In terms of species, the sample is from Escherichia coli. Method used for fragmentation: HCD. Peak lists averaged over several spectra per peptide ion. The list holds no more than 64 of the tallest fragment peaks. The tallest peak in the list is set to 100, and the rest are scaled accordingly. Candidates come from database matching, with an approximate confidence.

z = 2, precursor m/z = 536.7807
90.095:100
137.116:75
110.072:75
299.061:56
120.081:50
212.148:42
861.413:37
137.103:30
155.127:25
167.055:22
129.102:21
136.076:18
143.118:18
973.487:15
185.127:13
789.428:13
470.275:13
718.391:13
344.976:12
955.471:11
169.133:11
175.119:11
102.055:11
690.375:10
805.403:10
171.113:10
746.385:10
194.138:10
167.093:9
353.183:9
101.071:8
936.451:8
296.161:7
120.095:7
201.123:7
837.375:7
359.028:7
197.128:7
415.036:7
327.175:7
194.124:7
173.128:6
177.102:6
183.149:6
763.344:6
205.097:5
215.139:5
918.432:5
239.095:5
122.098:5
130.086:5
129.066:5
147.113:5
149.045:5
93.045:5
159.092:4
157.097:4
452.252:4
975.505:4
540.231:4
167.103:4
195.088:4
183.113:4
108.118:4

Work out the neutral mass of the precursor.
1071.547 Da, found by subtracting 1.00728 from the m/z and multiplying the difference by 2.

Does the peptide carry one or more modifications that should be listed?
Yes. Reportable: a heavy SILAC label on R4 and a heavy SILAC label on K9.

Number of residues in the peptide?
Number of residues: 9.

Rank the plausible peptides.
VGFR[Label:13C(6)15N(4)]FEDGK[Label:13C(6)15N(2)] - 99%

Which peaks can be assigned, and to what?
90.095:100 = none
137.116:75 = y1-H2O
110.072:75 = none
299.061:56 = none
120.081:50 = Imm-F
212.148:42 = y2
861.413:37 = b7
137.103:30 = none
155.127:25 = y1
167.055:22 = none
129.102:21 = a2
136.076:18 = none
143.118:18 = none
973.487:15 = y8
185.127:13 = none
789.428:13 = none
470.275:13 = b4
718.391:13 = a6
344.976:12 = none
955.471:11 = y8-H2O
169.133:11 = none
175.119:11 = none
102.055:11 = Imm-E
690.375:10 = none
805.403:10 = none
171.113:10 = none
746.385:10 = b6
194.138:10 = y2-H2O
167.093:9 = none
353.183:9 = none
101.071:8 = none
936.451:8 = none
296.161:7 = none
120.095:7 = none
201.123:7 = none
837.375:7 = none
359.028:7 = none
197.128:7 = none
415.036:7 = none
327.175:7 = y3
194.124:7 = none
173.128:6 = none
177.102:6 = none
183.149:6 = none
763.344:6 = none
205.097:5 = none
215.139:5 = none
918.432:5 = b8
239.095:5 = none
122.098:5 = none
130.086:5 = none
129.066:5 = none
147.113:5 = none
149.045:5 = none
93.045:5 = none
159.092:4 = none
157.097:4 = b2
452.252:4 = none
975.505:4 = none
540.231:4 = none
167.103:4 = none
195.088:4 = none
183.113:4 = none
108.118:4 = none

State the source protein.
Large ribosomal subunit protein uL24 (rplX, P60624), residues 83 to 91.